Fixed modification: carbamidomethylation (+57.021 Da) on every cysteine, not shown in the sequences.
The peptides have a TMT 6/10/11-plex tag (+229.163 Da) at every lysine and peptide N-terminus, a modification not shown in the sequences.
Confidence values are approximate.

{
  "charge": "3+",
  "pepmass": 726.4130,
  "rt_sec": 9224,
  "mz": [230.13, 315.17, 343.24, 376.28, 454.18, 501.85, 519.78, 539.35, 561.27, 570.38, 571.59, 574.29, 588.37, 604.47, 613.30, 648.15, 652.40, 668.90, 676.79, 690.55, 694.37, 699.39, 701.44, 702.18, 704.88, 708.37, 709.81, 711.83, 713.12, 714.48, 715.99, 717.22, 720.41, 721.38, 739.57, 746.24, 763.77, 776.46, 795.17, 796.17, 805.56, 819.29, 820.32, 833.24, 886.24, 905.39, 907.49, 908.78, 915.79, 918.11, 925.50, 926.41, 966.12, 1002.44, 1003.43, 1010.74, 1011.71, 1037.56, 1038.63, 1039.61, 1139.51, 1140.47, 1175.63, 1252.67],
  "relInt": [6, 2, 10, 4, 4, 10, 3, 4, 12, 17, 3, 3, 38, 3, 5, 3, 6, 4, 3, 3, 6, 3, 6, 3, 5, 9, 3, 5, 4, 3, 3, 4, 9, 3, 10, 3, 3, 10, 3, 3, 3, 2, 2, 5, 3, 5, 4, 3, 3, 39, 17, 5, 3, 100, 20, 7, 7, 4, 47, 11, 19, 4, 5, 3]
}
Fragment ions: 561.27 y5 | 776.46 y7 +SQ | 905.39 y8 +E | 1002.44 y9 +P | 501.85 y9(2+) | 1139.51 y10 +H | 570.38 y10(2+) | 1252.67 y11 +I | 918.11 y16(2+) | 343.24 b1 +I | 539.35 b3 +PV | 652.40 b4 +L | 739.57 b5 +S | 925.50 b6 +W | 1038.63 b7 +I | 1175.63 b8 +H | 588.37 b8(2+) | 701.44 b10(2+) +PE | 907.49 b6-H2O | 315.17 a1 | 926.41 b6 13C | 1003.43 y9 13C | 1039.61 b7 13C | 1140.47 y10 13C
Candidate sequences:
- IPVLSWIHPESQATITR (99%)
Mods: only the fixed ones
Chemical formula: C97[13C]4H162N25[15N]O27
Calculated mass: 2176.2207 Da
Precursor mass error: -1.6 ppm
Matched intensity: 72%
Bonds covered: 10 of 16
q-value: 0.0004
Protein match: Phosphatidylinositol-3,5-bisphosphate 3-phosphatase MTMR2 (MTMR2, Q13614)
Species: Homo sapiens

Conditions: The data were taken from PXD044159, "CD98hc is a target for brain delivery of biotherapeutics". In terms of species, the sample is from Homo sapiens. Peptides were produced with trypsin as the protease. Measured on Orbitrap Fusion (CID). Fragment masses are of low resolution, good to about 0.5 m/z.